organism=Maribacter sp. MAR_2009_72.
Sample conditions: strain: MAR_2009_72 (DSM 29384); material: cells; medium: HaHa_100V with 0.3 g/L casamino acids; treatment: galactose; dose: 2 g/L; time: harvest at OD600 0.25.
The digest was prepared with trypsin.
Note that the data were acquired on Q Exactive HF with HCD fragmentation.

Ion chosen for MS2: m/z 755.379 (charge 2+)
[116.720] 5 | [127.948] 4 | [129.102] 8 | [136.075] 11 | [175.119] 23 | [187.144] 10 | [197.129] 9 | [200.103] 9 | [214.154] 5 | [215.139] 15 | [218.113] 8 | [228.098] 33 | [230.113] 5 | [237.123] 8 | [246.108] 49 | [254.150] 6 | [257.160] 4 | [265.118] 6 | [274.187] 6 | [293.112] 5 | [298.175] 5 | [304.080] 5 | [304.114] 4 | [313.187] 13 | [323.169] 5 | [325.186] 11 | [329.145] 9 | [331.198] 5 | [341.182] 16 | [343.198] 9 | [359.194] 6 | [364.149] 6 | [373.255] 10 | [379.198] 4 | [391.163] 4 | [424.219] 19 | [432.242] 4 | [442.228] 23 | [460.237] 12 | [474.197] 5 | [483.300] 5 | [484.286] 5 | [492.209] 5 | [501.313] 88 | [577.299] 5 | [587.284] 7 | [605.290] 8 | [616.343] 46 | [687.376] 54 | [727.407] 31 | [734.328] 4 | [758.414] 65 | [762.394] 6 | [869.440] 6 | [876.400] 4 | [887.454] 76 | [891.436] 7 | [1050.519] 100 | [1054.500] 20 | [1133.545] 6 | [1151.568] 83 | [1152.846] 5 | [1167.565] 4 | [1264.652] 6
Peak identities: 136.075: immonium Y, 175.119: y1, 187.144: internal TL-CO, 197.129: internal TL-H2O, 215.139: internal TL, 218.113: a3, 228.098: b3-H2O, 237.123: internal TY-CO, 246.108: b3, 257.160: y2-NH3, 265.118: internal TY, 274.187: y2, 293.112: internal YE, 331.198: a4, 341.182: b4-H2O, 359.194: b4, 364.149: internal YEA, 373.255: y3, 432.242: a5, 442.228: b5-H2O, 460.237: b5, 483.300: y4-H2O, 484.286: y4-NH3, 501.313: y4, 605.290: b6-H2O, 616.343: y5, 687.376: y6, 734.328: b7-H2O, 758.414: y7, 869.440: y8-H2O, 876.400: b9-H2O, 887.454: y8, 1050.519: y9, 1151.568: y10, 1264.652: y11
Sequences that fit:
#1 SGTLTYEAADQVVR (prob. 0.99)
Modifications: none
Chemical formula: C64H104N18O24
Monoisotopic mass: 1508.7471 Da
Share of listed intensity explained: 78%
Cleavages seen: 11 of 13
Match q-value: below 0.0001
Precursor neutral mass: 1508.743 Da